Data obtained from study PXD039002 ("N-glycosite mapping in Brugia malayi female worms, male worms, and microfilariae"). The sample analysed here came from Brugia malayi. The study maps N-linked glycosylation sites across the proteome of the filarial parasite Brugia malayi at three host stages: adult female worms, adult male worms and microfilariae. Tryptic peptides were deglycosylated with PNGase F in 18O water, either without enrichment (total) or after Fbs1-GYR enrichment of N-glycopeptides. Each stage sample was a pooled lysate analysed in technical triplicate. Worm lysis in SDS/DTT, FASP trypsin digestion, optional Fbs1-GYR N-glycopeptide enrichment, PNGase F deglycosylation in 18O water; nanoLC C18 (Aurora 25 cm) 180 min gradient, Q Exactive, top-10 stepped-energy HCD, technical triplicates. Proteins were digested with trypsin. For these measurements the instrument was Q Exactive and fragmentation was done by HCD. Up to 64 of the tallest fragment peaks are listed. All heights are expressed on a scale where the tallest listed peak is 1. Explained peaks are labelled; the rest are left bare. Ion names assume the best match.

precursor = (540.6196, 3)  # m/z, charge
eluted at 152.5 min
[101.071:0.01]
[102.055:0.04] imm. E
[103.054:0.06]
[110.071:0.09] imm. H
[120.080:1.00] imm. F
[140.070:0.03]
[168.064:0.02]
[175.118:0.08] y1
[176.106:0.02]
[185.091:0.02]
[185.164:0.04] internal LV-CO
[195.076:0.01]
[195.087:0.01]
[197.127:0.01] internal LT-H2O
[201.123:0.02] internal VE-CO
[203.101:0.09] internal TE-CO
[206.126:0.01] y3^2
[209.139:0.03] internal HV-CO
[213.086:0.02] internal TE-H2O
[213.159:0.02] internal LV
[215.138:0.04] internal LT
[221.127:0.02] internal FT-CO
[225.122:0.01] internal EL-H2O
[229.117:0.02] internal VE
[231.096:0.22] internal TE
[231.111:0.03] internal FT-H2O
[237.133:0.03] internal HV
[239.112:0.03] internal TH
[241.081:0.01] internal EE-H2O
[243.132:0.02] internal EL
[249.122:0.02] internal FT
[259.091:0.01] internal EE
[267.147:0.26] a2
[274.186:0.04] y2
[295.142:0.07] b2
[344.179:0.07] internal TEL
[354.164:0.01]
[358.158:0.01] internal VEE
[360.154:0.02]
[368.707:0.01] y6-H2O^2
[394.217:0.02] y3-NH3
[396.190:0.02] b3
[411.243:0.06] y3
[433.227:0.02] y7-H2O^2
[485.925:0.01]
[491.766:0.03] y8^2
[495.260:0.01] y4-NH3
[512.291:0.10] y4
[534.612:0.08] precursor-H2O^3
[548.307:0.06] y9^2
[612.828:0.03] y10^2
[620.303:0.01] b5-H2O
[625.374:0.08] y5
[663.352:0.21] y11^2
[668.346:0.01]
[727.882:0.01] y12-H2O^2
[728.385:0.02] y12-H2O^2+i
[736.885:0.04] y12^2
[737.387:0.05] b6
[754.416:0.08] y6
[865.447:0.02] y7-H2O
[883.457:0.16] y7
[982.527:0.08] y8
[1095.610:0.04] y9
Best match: FFTELVEELTHVR, 99%
Modifications: none; Monoisotopic mass: 1618.8355 Da; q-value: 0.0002; Organism: Brugia malayi; Measured neutral mass: 1618.837 Da; Stretches of unproven order: none